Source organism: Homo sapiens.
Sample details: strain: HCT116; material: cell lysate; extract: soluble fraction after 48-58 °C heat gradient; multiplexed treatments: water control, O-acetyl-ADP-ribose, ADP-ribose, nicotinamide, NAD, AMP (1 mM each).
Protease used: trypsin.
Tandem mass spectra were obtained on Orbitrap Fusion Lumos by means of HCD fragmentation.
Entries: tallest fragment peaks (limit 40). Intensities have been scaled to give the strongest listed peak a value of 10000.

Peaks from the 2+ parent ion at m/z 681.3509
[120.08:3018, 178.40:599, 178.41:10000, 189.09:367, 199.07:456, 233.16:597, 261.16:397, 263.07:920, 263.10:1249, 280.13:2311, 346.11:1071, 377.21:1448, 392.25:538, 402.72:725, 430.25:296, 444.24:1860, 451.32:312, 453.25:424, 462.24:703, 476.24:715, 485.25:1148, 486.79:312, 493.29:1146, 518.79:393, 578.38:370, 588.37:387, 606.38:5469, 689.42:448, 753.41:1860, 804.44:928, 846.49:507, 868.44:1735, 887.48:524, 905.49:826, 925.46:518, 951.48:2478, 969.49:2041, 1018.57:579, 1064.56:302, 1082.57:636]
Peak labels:
280.13,y2
392.25,b1
493.29,b2
606.38,b3
753.41,b4
868.44,b5
969.49,b6
1082.57,b7
263.10,y2-NH3
588.37,b3-H2O
689.42,b4-CH4SO
804.44,b5-CH4SO
905.49,b6-CH4SO
951.48,b6-H2O
1018.57,b7-CH4SO
1064.56,b7-H2O
578.38,a3
233.16,internal LF-CO
261.16,internal LF
263.07,internal M[Oxidation]D
120.08,immonium F
Best hit: [TMTpro]-STLM[Oxidation]DTLFN, 99%
Chemical formula: C53[13C]7H97N11[15N]2O20S | Precursor error: +0.2 ppm | Bond coverage: 7 of 8 | Measured neutral mass: 1360.687 Da | Termini: one end was not made by the enzyme